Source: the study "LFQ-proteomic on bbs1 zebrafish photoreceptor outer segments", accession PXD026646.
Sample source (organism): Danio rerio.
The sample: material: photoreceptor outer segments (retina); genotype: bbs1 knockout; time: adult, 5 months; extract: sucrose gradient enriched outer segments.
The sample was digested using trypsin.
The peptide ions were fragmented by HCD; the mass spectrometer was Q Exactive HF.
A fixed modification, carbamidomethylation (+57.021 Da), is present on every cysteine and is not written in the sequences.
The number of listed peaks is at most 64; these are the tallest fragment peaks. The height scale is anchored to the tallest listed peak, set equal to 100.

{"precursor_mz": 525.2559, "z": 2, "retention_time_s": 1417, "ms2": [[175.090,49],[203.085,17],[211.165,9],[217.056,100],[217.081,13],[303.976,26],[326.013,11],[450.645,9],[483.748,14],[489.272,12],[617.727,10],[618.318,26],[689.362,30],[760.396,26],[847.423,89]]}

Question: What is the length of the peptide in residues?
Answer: Its length is 10 residues.

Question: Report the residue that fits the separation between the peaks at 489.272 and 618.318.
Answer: Gap: 129.046 | Match: glutamate (E) | Residue mass: 129.043

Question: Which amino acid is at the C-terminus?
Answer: Arginine [R].

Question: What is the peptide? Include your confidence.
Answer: AMSAAENVTR (confidence 0.99)

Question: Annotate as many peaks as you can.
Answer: 847.423 [y8], 175.090 [a2], 689.362 [y6], 760.396 [y7], 618.318 [y5], 203.085 [b2], 489.272 [y4]

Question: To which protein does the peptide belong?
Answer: Receptor expression-enhancing protein 6 (reep6, Q66IF1), residues 166 to 175.

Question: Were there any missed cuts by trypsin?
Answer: Zero.

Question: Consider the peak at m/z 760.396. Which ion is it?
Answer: Identity of m/z 760.396: y7 - the last 7 residues (AAENVTR), charge 1+.